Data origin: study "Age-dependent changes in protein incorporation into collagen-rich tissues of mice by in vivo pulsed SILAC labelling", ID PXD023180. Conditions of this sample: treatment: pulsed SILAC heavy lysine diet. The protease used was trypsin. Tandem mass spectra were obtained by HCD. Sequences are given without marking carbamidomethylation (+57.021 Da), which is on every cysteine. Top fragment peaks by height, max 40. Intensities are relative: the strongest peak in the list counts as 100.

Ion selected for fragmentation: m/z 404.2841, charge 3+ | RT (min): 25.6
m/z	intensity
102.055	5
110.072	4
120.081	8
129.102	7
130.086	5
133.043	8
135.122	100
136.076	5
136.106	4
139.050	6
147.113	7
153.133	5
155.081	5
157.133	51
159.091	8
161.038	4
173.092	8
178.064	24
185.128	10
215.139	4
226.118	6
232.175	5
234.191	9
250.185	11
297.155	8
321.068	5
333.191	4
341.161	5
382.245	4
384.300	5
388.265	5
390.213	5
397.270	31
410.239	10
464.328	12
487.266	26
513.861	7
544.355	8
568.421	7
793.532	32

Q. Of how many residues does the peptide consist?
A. Residues: 11.

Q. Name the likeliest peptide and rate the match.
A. ALVK(+6.02)PQAIK(+6.02)PK(+6.02) [99%]

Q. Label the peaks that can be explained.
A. 135.122 y1-H2O, 136.106 y1-NH3, 153.133 y1, 157.133 a2, 185.128 b2, 232.175 y2-H2O, 250.185 y2, 297.155 int(PQA), 384.300 y3, 397.270 y7²⁺, 410.239 int(PQAI), 464.328 y8²⁺, 513.861 y9²⁺, 544.355 int(PQAIK(+6.02)), 568.421 y5, 793.532 y7

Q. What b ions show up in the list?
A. b2.

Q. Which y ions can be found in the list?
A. y1, y2, y3, y5, y7, y8 and y9.

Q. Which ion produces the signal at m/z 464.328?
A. The identity of the m/z 464.328 peak is y8²⁺: the last 8 residues (KPQAIKPK), charge 2+.

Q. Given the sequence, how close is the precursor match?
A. Computed m/z 404.2842, giving -0.2 ppm error.